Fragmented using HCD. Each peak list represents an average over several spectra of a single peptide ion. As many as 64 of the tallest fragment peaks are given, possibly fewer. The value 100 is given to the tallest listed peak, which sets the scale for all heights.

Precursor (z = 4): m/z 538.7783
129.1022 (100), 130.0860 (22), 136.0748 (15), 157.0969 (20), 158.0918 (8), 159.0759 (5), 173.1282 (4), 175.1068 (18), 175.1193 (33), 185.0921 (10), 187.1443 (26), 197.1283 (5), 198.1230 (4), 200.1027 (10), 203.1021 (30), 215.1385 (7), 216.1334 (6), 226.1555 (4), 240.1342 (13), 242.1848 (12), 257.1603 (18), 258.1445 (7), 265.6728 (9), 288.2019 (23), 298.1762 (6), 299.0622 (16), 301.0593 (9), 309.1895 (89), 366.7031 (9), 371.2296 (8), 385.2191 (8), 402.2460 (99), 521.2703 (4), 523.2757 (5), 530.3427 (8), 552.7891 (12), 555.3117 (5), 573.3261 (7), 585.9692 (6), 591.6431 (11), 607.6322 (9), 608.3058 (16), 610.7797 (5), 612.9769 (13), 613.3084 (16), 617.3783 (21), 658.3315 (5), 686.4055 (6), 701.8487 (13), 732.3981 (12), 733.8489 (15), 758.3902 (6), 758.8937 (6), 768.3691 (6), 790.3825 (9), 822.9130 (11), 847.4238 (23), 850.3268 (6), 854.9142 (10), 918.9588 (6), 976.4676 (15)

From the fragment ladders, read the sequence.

The precursor's neutral mass is 2151.084 Da, given m/z 538.7783 and charge 4+.

y series, C-terminal residue first, counted from water plus a proton (19.018):
y1 175.1193: +156.1015 = R
y2 288.2019: +113.0826 = L/I
y3 402.2460: +114.0441 = N
y4 530.3427: +128.0967 = K
y5 617.3783: +87.0356 = S
y6 732.3981: +115.0198 = D
y7 847.4238: +115.0257 = D
y8 976.4676: +129.0438 = E
Delta mass, final y ion to intact peptide (MH+): 1175.62 = unidentified residues

b series, N-terminal residue first, counted from a proton (1.007):
b2 203.1021: +202.0948 = a gap consistent with A + M, or C + V, or T + T
b(n) 573.3261: +370.2240 = unidentified residues
b(n) 686.4055: +113.0794 = L/I

Across the two ladders, b 686.4055 to the complement of y 976.4676: 490.23 = unidentified residues

Result: (202.0948 Da)(370.2240 Da)L(490.23 Da)EDDSKNLR, incomplete where a mass is shown. Leu and Ile weigh the same, so both are written L.

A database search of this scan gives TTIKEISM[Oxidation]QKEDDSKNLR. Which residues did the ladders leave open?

Gap 202.0948 -> TT (202.095)
Gap 370.2240 -> IKE (370.222)
Gap 490.23 -> SM[Oxidation]QK (490.221)
Peptide mass: 2151.084 Da (calculated).

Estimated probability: 99%
What each peak is: 175.1193 y1, 288.2019 y2, 402.2460 y3, 530.3427 y4, 265.6728 y4(2+), 617.3783 y5, 309.1895 y5(2+), 732.3981 y6, 366.7031 y6(2+), 847.4238 y7, 976.4676 y8, 552.7891 y9(2+), 733.8489 y12(2+), 790.3825 y13(2+), 854.9142 y14(2+), 918.9588 y15(2+), 612.9769 y15(3+), 203.1021 b2, 573.3261 b5, 686.4055 b6, 768.3691 b13(2+), 158.0918 y1-NH3, 385.2191 y3-NH3, 257.1603 y4-NH3(2+), 608.3058 y10-NH3(2+), 758.3902 y13-CH4SO(2+), 822.9130 y14-CH4SO(2+), 185.0921 b2-H2O, 298.1762 b3-H2O, 555.3117 b5-H2O, 701.8487 b12-H2O(2+), 175.1068 a2, 187.1443 int. TI-CO, 197.1283 int. TI-H2O, 198.1230 int. SK-H2O, 215.1385 int. TI, 216.1334 int. SK, 240.1342 int. KE-H2O, 242.1848 int. IK, 258.1445 int. KE, 371.2296 int. IKE, 613.3084 y15(3+) isotope, 758.8937 y13-CH4SO(2+) isotope